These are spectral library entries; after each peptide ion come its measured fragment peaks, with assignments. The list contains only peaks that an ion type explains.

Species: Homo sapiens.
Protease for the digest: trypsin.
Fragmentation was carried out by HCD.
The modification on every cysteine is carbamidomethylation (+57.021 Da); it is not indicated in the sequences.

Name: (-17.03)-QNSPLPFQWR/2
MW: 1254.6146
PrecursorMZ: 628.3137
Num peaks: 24
175.118 4 y1
183.149 11 int PL-CO
208.071 1 b2-H2O
211.143 4 int PL
217.133 1 int PF-CO
226.082 2 b2
245.127 1 int PF
295.102 2 b3-H2O
313.113 4 b3
361.197 7 y2
367.191 8 y5^2
373.186 4 int PFQ
382.171 9 a4
392.155 8 b4-H2O
393.140 2 b4-NH3
410.166 17 b4
489.255 6 y3
495.255 4 a5
523.250 2 b5
636.324 4 y4
716.349 4 y5-NH3
733.375 100 y5
846.458 3 y6
943.512 6 y7
Certainty: 0.99

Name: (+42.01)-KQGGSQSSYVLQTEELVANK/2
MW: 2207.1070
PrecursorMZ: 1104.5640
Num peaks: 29
129.102 86 y1-H2O
130.086 19 y1-NH3
136.076 21 immonium Y
147.113 36 y1
171.113 42 b1
231.098 24 int TE
242.150 22 int LQ
244.129 23 y2-NH3
259.091 15 int EE
261.156 79 y2
282.144 14 b2-NH3
299.171 20 b2
332.193 100 y3
360.139 29 int TEE
431.261 55 y4
473.223 18 int TEEL
488.196 14 int QTEE
532.753 14 b10^2
544.346 30 y5
673.393 14 y6
694.840 15 b13-H2O^2
903.485 27 y8
965.432 29 b9
1031.540 16 y9
1047.484 22 b10-NH3
1064.500 57 b10
1144.625 27 y10
1177.585 33 b11
1305.644 16 b12
Certainty: 0.99